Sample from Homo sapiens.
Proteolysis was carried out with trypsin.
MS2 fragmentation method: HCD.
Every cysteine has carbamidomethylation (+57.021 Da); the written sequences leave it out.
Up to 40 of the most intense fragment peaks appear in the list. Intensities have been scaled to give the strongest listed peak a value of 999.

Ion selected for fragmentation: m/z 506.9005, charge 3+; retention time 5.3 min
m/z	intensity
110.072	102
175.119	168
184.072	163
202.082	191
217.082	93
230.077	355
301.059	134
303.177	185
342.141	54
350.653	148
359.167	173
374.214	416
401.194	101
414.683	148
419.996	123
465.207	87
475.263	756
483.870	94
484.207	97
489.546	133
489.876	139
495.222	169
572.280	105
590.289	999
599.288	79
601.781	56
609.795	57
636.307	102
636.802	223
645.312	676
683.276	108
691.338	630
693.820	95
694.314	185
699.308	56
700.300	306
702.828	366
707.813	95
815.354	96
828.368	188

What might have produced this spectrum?
NDARENQTDTAQR
Est. probability: 99%
Alternatives: n/a

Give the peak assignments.
y1 175.119
a2 202.082
internal TD 217.082
b2 230.077
y2 303.177
b6-NH3²⁺ 342.141
b6²⁺ 350.653
y3 374.214
y7-H2O²⁺ 401.194
b7²⁺ 414.683
b8²⁺ 465.207
y4 475.263
y5-H2O 572.280
y5 590.289
y10²⁺ 609.795
y11-H2O²⁺ 636.307
y11-NH3²⁺ 636.802
y11²⁺ 645.312
b6-NH3 683.276
y6 691.338
y12-H2O²⁺ 693.820
y12-NH3²⁺ 694.314
b6 700.300
y12²⁺ 702.828

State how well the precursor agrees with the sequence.
Referenced to the computed m/z of 506.9012, the error is -1.4 ppm.